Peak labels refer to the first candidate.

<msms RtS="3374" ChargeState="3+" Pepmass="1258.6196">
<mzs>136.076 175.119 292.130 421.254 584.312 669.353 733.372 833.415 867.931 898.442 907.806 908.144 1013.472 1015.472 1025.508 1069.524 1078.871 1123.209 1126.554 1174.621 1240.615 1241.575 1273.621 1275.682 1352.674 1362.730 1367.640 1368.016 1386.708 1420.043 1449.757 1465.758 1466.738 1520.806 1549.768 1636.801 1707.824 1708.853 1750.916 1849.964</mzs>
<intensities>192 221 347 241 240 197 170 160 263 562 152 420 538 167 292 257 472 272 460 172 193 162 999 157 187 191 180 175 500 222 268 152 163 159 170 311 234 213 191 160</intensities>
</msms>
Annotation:
  136.076 imm Y
  175.119 y1
  292.130 b2
  421.254 y3
  584.312 y4
  733.372 b15^2+
  833.415 b17^2+
  867.931 b18-H2O^2+
  898.442 y7
  1013.472 y8
  1025.508 b22-NH3^2+
  1069.524 b23^2+
  1126.554 y9
  1273.621 y10
  1352.674 b14
  1386.708 y11
  1465.758 b15
  1549.768 y12
  1636.801 y13
  1707.824 y14
Call: YQPDGILHGGATAALAESVGSAASYIFLDGQEYFVR
Estimated confidence: 90%
Modifications: none; Formula: C171H253N43O54; Monoisotopic mass: 3772.8373 Da; Precursor error: -0.1 ppm; Explained intensity: 60%; Taxon: Cellulophaga lytica; Neutral mass: 3772.837 Da; Specificity: one end was not made by the enzyme

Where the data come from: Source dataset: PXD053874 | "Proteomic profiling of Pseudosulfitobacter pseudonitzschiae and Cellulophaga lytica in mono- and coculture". Species in the dataset: Cellulophaga lytica and Pseudosulfitobacter pseudonitzschiae. Sample conditions: material: cells from agar colonies; medium: RMAR agar (1.2% agar). Cleavage enzyme: trypsin. MS instrument: Orbitrap Exploris 480 | fragmentation: HCD.